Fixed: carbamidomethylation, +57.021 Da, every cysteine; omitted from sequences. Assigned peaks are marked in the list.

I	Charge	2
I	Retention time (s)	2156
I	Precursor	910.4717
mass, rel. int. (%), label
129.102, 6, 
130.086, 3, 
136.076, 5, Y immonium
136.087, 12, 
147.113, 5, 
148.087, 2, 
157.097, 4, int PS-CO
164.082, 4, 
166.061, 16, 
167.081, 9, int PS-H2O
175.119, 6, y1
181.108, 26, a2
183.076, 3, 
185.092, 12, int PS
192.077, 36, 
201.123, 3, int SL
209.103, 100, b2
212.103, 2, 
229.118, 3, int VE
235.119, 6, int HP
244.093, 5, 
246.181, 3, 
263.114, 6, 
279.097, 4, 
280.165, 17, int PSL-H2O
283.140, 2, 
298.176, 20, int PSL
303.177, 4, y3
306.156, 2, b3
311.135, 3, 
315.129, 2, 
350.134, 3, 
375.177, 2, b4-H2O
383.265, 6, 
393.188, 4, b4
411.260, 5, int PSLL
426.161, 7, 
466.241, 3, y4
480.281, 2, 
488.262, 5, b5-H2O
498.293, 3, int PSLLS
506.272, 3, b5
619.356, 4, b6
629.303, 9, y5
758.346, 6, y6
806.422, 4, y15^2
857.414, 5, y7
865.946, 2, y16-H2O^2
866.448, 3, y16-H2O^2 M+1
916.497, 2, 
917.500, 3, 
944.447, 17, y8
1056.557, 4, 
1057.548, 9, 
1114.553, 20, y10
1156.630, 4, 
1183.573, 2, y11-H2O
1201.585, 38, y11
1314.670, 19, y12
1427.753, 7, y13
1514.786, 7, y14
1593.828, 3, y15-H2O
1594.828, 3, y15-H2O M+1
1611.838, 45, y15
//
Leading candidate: AHPSLLSGLSVEYYGAR, 0.99
Formula: C82H126N22O25; Theoretical neutral mass: 1818.9264 Da; Precursor mass error: +1.3 ppm; Explained intensity: 74%; Bond coverage: 13 of 16; Protein's organism: Aliivibrio salmonicida; Neutral mass: 1818.929 Da; Order not fixed by the main ion series: A1-H2, G8-L9, G15-A16

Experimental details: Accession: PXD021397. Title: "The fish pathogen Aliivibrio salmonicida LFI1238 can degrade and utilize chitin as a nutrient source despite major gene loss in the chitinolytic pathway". Organism of origin: Aliivibrio salmonicida LFI1238. Conditions of this sample: strain: LFI1238; medium: minimal medium with 1% beta-chitin as sole carbon source; time: mid-exponential phase. enzyme=trypsin. Spectra were recorded on Q Exactive using HCD fragmentation.